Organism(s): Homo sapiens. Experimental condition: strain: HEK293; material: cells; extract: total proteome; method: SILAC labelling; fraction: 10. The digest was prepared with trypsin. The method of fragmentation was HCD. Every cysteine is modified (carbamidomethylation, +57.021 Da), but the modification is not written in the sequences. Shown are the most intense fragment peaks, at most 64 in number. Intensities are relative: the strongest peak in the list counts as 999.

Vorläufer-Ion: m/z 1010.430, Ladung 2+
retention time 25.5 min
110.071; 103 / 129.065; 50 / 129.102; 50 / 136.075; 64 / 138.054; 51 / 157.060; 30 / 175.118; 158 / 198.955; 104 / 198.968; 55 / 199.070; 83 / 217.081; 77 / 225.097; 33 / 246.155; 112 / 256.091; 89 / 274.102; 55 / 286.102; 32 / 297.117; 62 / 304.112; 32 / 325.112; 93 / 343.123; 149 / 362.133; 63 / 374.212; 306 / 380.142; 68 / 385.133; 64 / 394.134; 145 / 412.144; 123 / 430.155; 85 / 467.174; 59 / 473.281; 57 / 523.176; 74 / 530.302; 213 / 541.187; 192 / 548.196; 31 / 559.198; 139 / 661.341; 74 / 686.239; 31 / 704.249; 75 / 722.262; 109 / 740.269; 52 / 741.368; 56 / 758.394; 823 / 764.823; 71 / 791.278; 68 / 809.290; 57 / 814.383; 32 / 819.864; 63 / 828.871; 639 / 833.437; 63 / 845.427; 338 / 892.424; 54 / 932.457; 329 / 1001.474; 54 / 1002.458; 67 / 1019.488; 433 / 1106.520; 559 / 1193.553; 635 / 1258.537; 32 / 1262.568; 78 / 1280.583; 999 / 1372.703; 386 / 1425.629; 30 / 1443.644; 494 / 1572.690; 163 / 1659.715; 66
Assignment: EGSSSEYSSSSSSPMGVQAR
Conf.: 0.98
Molecular formula: C79H126N24O36S
Backbone bonds with an ion: 17 of 19
Species: Homo sapiens
Precursor neutral mass: 2018.845 Da
Peak assignments: 136.075 = Imm-Y, 175.118 = y1, 199.070 = SE-H2O internal, 217.081 = SE internal, 246.155 = y2, 256.091 = b3-H2O, 274.102 = b3, 286.102 = SSE-H2O internal, 304.112 = SSE internal, 343.123 = b4-H2O, 362.133 = SEY-H2O internal, 374.212 = y3, 380.142 = SEY internal, 430.155 = b5-H2O, 467.174 = SSEY internal, 473.281 = y4, 530.302 = y5, 559.198 = b6-H2O, 661.341 = y6, 722.262 = b7-H2O, 740.269 = b7, 741.368 = y7-NH3, 758.394 = y7, 809.290 = b8-H2O, 845.427 = y8, 932.457 = y9, 1001.474 = y10-H2O, 1002.458 = y10-NH3, 1019.488 = y10, 1106.520 = y11, 1193.553 = y12, 1262.568 = y13-H2O, 1280.583 = y13, 1425.629 = y14-H2O, 1443.644 = y14, 1572.690 = y15, 1659.715 = y16